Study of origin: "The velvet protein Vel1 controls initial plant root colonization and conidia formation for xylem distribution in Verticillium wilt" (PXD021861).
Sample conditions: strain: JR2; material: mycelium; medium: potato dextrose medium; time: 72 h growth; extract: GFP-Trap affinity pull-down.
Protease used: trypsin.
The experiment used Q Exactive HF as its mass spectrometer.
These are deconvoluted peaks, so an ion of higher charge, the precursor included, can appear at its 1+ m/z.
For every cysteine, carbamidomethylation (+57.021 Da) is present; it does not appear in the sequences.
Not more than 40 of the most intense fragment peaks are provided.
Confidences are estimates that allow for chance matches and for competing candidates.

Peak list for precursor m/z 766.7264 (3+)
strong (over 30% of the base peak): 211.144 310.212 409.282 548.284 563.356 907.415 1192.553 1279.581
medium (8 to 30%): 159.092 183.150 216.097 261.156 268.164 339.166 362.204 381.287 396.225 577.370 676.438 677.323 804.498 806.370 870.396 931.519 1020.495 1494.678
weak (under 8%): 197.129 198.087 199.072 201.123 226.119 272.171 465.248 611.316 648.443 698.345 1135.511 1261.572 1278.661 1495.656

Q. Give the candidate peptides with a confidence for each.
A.
  PLVVPGIQSQSGDLTEEWTNK (0.99)

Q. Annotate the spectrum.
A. 261.16: y2, 362.20: y3, 548.28: y4, 677.32: y5, 339.17: y5++, 806.37: y6, 907.42: y7, 1020.50: y8, 1192.55: y10, 1279.58: y11, 1494.68: y13, 211.14: b2, 310.21: b3, 409.28: b4, 563.36: b6, 676.44: b7, 804.50: b8, 1278.66: b13, 1261.57: y11-H2O, 183.15: a2, 381.29: a4, 648.44: a7, 197.13: internal-VP, 198.09: internal-QS-H2O, 216.10: internal-QS, 268.16: internal-PGI, 396.23: internal-PGIQ, 611.32: internal-PGIQSQ, 159.09: imm. W